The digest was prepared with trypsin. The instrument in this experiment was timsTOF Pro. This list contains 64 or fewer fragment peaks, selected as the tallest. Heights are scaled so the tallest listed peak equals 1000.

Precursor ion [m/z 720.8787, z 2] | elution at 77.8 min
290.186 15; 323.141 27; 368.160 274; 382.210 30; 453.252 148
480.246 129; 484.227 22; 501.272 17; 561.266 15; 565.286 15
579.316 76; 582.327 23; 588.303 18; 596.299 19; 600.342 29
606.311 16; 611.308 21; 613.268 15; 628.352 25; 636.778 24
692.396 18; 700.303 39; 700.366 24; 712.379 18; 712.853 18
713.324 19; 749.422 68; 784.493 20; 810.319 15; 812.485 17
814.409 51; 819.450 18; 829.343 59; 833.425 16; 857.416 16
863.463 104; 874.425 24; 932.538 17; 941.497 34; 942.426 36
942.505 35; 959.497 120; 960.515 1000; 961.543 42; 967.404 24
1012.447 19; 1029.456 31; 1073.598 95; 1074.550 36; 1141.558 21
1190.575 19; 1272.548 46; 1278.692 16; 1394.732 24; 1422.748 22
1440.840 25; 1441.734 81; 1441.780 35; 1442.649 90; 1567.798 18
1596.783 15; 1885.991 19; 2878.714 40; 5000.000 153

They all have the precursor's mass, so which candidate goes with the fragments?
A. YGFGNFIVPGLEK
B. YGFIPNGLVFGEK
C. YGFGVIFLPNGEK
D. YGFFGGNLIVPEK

Answer: B, YGFIPNGLVFGEK. In terms of matched b and y ions, the counts are 2 for A, 8 for B, 2 for C and 3 for D.

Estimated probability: 0.99
What each peak is: 368.160 = b3, 382.210 = int. IPNG, 480.246 = y4, 579.316 = y5, 692.396 = y6, 749.422 = y7, 863.463 = y8, 942.505 = y9-H2O, 960.515 = y9, 1073.598 = y10